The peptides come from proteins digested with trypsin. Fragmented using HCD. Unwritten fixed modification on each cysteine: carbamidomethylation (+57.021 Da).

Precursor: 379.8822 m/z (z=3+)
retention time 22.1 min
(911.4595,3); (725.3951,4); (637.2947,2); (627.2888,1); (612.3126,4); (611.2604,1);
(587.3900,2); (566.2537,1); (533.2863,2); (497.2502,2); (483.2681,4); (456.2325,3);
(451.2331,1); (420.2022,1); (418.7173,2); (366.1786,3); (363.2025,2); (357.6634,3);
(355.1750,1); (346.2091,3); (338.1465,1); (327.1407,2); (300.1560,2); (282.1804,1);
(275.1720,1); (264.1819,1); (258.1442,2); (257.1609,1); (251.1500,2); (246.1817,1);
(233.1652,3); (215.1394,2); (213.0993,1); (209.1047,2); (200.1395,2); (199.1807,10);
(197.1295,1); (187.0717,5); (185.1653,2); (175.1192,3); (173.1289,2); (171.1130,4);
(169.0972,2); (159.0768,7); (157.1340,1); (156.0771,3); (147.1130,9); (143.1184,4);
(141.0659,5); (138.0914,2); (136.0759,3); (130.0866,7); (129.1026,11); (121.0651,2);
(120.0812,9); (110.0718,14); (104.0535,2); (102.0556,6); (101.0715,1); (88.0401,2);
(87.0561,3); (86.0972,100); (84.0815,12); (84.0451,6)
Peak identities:
- y1+, 147.11
- y2+, 275.17
- y2++, 138.09
- y3+, 346.21
- y4+, 483.27
- y5+, 612.31
- y6+, 725.40
- y6++, 363.20
- y8+, 911.46
- y8++, 456.23
- y1-H2O+, 129.10
- y1-NH3+, 130.09
- y2-H2O+, 257.16
- y2-NH3+, 258.14
- y7-H2O++, 418.72
- a2+, 199.18
- internal LG-CO, 143.12
- internal GE-CO, 159.08
- internal LG, 171.11
- internal GE, 187.07
- internal HA, 209.10
- internal LGE, 300.16
- internal EHA, 338.15
- internal LEHA, 451.23
- Imm-E-H2O, 84.05
- Imm-K-NH3, 84.08
- Imm-L/I, 86.10
- Imm-Q, 101.07
- Imm-E, 102.06
- Imm-H, 110.07
Top hit: ILGELEHAQK (0.99)
PTMs: none
Elemental formula: C50H84N14O16
Calculated mass: 1136.6190 Da
Precursor error: +5.1 ppm
Cleavages seen: 7 of 9
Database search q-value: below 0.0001
Measured neutral mass: 1136.625 Da
Residues whose order the peaks leave open: G3-E4